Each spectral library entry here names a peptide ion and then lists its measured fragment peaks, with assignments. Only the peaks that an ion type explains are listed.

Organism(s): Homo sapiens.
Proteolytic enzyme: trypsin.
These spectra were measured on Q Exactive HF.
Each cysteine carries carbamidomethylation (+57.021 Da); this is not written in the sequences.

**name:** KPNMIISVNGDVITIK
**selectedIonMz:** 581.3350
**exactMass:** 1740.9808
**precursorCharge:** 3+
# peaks
#1 129.102(30) [y1-18]
#2 130.087(17) [y1-17]
#3 147.113(35) [y1]
#4 159.113(40) [internal SV-28]
#5 172.070(12) [internal NG]
#6 187.108(17) [internal SV]
#7 187.144(10) [internal IT-28]
#8 197.129(11) [internal IT-18]
#9 212.103(26) [internal PN]
#10 214.117(9) [internal VN]
#11 215.139(19) [internal IT]
#12 260.198(22) [y2]
#13 287.098(21) [internal NGD]
#14 322.186(12) [b3-18]
#15 343.143(36) [internal PNM]
#16 361.246(56) [y3]
#17 386.167(22) [internal VNGD]
#18 456.230(18) [internal PNMI]
#19 471.236(42) [b4]
#20 474.327(46) [y4]
#21 567.300(12) [b5-17]
#22 569.314(11) [internal PNMII]
#23 573.397(29) [y5]
#24 584.324(100) [b5]
#25 669.413(11) [a6]
#26 688.431(14) [y6]
#27 697.399(44) [b6]
#28 745.445(46) [y7]
#29 766.430(64) [b7-18]
#30 784.435(61) [b7]
#31 842.460(25) [y8-17]
#32 859.486(66) [y8]
#33 883.493(13) [b8]
#34 1028.578(15) [y10-17]
#35 1045.588(12) [y10]
Posterior probability: 99%